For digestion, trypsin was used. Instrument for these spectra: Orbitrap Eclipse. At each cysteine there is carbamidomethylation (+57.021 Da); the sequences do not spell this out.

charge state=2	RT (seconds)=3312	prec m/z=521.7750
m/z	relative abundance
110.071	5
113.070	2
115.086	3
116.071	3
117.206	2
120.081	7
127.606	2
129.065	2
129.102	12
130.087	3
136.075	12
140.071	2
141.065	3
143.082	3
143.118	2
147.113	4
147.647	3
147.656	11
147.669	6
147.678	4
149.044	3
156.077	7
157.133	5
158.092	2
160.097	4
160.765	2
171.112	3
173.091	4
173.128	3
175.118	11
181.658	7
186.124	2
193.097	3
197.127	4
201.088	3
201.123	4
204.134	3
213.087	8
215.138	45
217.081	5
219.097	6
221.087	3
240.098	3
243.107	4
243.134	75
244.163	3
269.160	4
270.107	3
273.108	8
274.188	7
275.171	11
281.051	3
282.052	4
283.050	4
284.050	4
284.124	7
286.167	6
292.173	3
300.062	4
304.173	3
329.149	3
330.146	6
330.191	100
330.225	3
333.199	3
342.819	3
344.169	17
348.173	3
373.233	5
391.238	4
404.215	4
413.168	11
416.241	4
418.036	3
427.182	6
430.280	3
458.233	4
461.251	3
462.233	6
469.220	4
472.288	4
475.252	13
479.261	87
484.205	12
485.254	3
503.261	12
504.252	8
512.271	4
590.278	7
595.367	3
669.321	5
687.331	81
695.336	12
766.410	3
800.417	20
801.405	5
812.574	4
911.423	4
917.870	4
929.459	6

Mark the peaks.
y(1) (147.11), y(2) (204.13), y(3) (275.17), y(4) (404.22), y(5) (475.25), y(6) (590.28), y(7) (687.33), y(7)²⁺ (344.17), y(8) (800.42), y(9) (929.46), b(2) (243.13), y(1)-H2O (129.10), y(1)-NH3 (130.09), y(2)-H2O (186.12), y(7)-H2O (669.32), a(2) (215.14), int. PDA (284.12), int. AEAG (329.15), int. PDAE (413.17), int. PDAEA (484.21)

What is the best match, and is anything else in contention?
1. IEIPDAEAGK (prob. 0.99)